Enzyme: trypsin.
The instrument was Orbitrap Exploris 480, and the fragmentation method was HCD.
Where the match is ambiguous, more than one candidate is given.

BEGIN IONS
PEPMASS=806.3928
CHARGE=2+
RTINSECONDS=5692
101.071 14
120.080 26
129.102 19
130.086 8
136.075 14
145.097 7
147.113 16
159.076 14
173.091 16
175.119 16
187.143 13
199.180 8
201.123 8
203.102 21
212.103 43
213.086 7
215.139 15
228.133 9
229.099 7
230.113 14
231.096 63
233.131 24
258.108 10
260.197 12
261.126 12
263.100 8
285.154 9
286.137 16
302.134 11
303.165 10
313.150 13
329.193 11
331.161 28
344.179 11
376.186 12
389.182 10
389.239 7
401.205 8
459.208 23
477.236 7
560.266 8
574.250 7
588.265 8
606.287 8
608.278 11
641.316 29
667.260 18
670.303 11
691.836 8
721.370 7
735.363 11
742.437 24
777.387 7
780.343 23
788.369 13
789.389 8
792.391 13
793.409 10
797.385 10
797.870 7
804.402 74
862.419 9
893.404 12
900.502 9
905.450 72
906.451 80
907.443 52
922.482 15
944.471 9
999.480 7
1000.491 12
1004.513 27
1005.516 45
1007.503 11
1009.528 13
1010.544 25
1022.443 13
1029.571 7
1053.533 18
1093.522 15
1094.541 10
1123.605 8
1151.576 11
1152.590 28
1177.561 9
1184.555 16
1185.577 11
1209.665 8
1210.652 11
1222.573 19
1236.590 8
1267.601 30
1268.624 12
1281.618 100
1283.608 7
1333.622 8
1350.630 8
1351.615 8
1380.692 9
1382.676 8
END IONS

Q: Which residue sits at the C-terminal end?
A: The residue is lysine (K).

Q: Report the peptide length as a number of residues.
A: 14 residues.

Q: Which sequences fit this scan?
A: ASATPMMEQYIEIK [secure, 98%]

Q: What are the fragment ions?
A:
- 147.113: y1 +K
- 260.197: y2 +I
- 389.239: y3 +E
- 922.482: y7
- 1053.533: y8 +M
- 1184.555: y9 +M
- 1281.618: y10 +P
- 641.316: y10²⁺
- 1382.676: y11 +T
- 691.836: y11²⁺
- 159.076: b2 +AS
- 230.113: b3 +A
- 331.161: b4 +T
- 129.102: y1-H2O
- 130.086: y1-NH3
- 905.450: y7-NH3
- 212.103: b3-H2O
- 313.150: b4-H2O
- 303.165: a4
- 797.385: precursor-H2O²⁺
- 797.870: precursor-NH3²⁺
- 101.071: imm Q
- 136.075: imm Y
- 906.451: y7-NH3 isotope
Likely also present: TELDFVTPTGATAMR, charge 2, m/z 805.40; its peaks: y1 175.119, b2 231.096, b3 344.179, b4 459.208, y8 804.402, y10 1004.513